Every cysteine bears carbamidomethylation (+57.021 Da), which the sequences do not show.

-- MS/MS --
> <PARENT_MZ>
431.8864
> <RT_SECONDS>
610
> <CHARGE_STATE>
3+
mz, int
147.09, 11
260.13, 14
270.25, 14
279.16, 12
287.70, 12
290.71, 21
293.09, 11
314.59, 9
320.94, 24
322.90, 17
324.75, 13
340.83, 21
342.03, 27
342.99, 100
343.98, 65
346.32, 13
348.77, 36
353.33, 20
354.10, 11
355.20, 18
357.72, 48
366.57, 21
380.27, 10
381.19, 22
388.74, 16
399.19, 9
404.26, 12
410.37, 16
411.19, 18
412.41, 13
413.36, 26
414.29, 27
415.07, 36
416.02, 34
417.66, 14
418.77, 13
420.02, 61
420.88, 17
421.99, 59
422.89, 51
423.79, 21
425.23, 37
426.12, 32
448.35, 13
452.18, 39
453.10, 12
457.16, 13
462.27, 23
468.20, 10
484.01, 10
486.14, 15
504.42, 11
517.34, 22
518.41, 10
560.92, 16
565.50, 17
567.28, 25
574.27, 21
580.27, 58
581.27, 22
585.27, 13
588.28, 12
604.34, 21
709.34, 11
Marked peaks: 147.09 = y1 | 290.71 = y5 2+ | 293.09 = b5 2+ | 348.77 = b6-H2O 2+ | 355.20 = y6 2+ | 357.72 = b6 2+ | 381.19 = y3 | 421.99 = b7 2+ | 452.18 = y4 | 453.10 = y4 isotope | 457.16 = b8 2+ | 468.20 = b4-H2O | 486.14 = b4 | 580.27 = y5 | 581.27 = y5 isotope | 585.27 = b5 | 709.34 = y6
Best candidate: ERAEVEQAYAK (confident)
Molecular formula: C55H88N16O20
Calculated monoisotopic mass: 1292.6361 Da
Precursor error: +1.0 ppm
Bonds covered: 6 of 10
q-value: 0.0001
From protein: Cdc42-interacting protein 4 (Trip10, Q8CJ53)
Residues: 34-44
Species: Mus musculus
Precursor neutral mass: 1292.637 Da
Order taken from the database: E1-E4, Y9-A10

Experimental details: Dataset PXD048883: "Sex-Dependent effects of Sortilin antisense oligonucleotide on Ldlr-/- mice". Organism: Mus musculus. Sample details: material: aortic arch; genotype: Ldlr knockout; medium: high-fat diet; time: 15 weeks of treatment; treatment: control antisense oligonucleotide (ASO-CT). Digest: trypsin. Fragment spectra were generated by CID and measured on Orbitrap Fusion Lumos. Fragment m/z values are accurate only to about 0.5.